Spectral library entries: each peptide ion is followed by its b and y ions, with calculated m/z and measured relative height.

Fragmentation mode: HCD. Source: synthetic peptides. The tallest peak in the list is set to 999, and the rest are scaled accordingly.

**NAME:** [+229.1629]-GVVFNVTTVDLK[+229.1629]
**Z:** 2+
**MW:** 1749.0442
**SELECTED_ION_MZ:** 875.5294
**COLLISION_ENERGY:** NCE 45
(287.192 739) [b1] | (376.276 290) [y1] | (386.260 999) [b2] | (485.328 599) [b3] | (489.360 360) [y2] |
(604.387 200) [y3] | (632.397 260) [b4] | (703.455 40) [y4] | (746.440 410) [b5] | (804.503 30) [y5] |
(845.508 70) [b6] | (905.551 30) [y6] | (946.556 30) [b7]
END

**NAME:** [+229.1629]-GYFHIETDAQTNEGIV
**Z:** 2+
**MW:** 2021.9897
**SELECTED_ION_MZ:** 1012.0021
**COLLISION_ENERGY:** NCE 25
(288.192 30) [y3] | (596.795 70) [b8++] | (597.323 30) [b3] | (632.325 110) [y6] | (696.343 240) [b10++] |
(734.382 90) [b4] | (746.867 110) [b11++] | (803.889 190) [b12++] | (847.466 170) [b5] | (868.410 609) [b13++] |
(868.910 300) [y15++] | (896.921 999) [b14++] | (953.463 500) [b15++] | (976.509 80) [b6] | (1192.584 120) [b8] |
(1263.621 80) [b9] | (1391.679 60) [b10] | (1492.727 30) [b11]
END

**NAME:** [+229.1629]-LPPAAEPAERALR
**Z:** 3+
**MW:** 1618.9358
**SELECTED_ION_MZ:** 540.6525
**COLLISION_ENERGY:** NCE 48
(175.119 410) [y1] | (258.174 80) [y4++] | (288.203 40) [y2] | (322.696 10) [y5++] | (343.254 999) [b1] |
(358.214 20) [y6++] | (359.240 140) [y3] | (406.741 330) [y7++] | (440.307 90) [b2] | (471.262 20) [y8++] |
(506.780 30) [y9++] | (515.341 30) [y4] | (542.299 60) [y10++] | (590.825 180) [y11++] | (608.397 150) [b4] |
(639.352 90) [y12++] | (644.384 20) [y5] | (679.434 40) [b5] | (808.477 10) [b6] | (812.474 90) [y7] |
(1012.553 20) [y9] | (1083.591 20) [y10] | (1180.643 20) [y11]
END

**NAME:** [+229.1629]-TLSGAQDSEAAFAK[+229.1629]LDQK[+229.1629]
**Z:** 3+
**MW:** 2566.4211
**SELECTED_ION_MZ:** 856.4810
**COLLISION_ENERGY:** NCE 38
(331.218 539) [b1] | (376.276 320) [y1] | (444.302 330) [b2] | (504.334 999) [y2] | (531.334 250) [b3] |
(545.355 130) [y5++] | (580.874 160) [y6++] | (588.355 190) [b4] | (619.361 230) [y3] | (654.408 160) [y7++] |
(659.393 220) [b5] | (689.927 110) [y8++] | (725.445 160) [y9++] | (732.445 220) [y4] | (787.451 120) [b6] |
(789.966 20) [y10++] | (833.482 290) [y11++] | (890.996 60) [y12++] | (902.478 300) [b7] | (918.499 160) [b14++] |
(955.025 40) [y13++] | (975.041 60) [b15++] | (989.510 50) [b8] | (990.544 40) [y14++] | (1019.055 70) [y15++] |
(1032.554 270) [b16++] | (1062.571 110) [y16++] | (1089.703 70) [y5] | (1096.584 40) [b17++] | (1118.553 90) [b9] |
(1119.113 50) [y17++] | (1160.740 80) [y6] | (1189.590 70) [b10] | (1260.627 60) [b11] | (1307.809 50) [y7] |
(1378.846 30) [y8] | (1407.695 20) [b12] | (1449.883 10) [y9] | (1478.732 10) [b13]
END

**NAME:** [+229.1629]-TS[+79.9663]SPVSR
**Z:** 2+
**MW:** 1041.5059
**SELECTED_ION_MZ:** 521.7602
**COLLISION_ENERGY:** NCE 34
(175.119 999) [y1] | (262.151 260) [y2] | (331.218 150) [b1] | (458.272 519) [y4] | (498.216 270) [b2] |
(545.304 879) [y5] | (781.369 160) [b5]
END

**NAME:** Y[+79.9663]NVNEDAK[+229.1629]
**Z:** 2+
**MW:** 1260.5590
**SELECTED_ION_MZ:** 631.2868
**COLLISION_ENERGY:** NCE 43
(358.080 759) [b2] | (376.276 919) [y1] | (447.313 999) [y2] | (562.340 460) [y3] | (691.382 200) [y4] |
(805.425 350) [y5] | (904.494 160) [y6]
END

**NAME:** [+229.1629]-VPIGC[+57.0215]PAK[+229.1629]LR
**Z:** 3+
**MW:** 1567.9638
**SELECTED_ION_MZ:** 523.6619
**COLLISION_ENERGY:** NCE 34
(175.119 100) [y1] | (288.203 10) [y2] | (329.239 410) [b1] | (407.279 50) [y5++] | (487.294 10) [y6++] |
(515.805 50) [y7++] | (539.375 50) [b3] | (572.347 30) [y8++] | (596.397 70) [b4] | (620.873 999) [y9++] |
(641.391 70) [b8++] | (697.933 50) [b9++] | (756.428 30) [b5] | (813.551 40) [y5] | (1030.603 20) [y7]
END

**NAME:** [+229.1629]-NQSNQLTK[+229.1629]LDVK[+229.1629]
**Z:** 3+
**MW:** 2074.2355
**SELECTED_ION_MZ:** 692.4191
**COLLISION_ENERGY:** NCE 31
(344.213 110) [b1] | (376.276 180) [y1] | (472.272 80) [b2] | (475.344 559) [y2] | (530.860 80) [y5++] |
(559.304 40) [b3] | (581.384 110) [y6++] | (590.371 170) [y3] | (637.926 80) [y7++] | (686.901 240) [b8++] |
(701.955 40) [y8++] | (703.455 160) [y4] | (743.443 180) [b9++] | (758.977 70) [y9++] | (800.957 999) [b10++] |
(850.491 120) [b11++] | (866.522 120) [y11++] | (914.489 80) [b6] | (1015.537 50) [b7] | (1060.713 30) [y5] |
(1161.761 60) [y6]
END

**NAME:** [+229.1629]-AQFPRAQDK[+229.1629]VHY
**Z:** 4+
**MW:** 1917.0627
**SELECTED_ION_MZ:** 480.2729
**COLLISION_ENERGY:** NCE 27
(182.081 40) [y1] | (319.140 100) [y2] | (388.237 20) [y4++] | (429.266 30) [b2] | (500.961 170) [b9+++] |
(514.796 10) [b7++] | (533.984 999) [b10+++] | (572.309 90) [b8++] | (576.334 10) [b3] | (579.670 260) [b11+++] |
(671.875 10) [y9++]
END

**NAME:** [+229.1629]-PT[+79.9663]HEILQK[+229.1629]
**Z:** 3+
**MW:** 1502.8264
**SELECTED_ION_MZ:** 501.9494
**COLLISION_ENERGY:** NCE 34
(252.671 70) [y2++] | (309.213 70) [y3++] | (323.152 150) [b3++] | (376.276 709) [y1] | (387.673 709) [b4++] |
(444.215 230) [b5++] | (500.757 30) [b6++] | (504.334 999) [y2] | (508.237 30) [b2] | (617.418 829) [y3] |
(645.296 50) [b3] | (730.502 190) [y4] | (774.339 170) [b4] | (859.545 30) [y5] | (887.423 50) [b5]
END

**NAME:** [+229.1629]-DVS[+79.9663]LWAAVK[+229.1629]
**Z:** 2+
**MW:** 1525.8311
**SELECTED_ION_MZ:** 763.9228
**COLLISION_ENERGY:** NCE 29
(345.197 370) [b1] | (376.276 999) [y1] | (444.266 280) [b2] | (475.344 240) [y2] | (546.381 500) [y3] |
(617.418 400) [y4] | (803.498 340) [y5] | (910.427 130) [b5] | (916.582 360) [y6]
END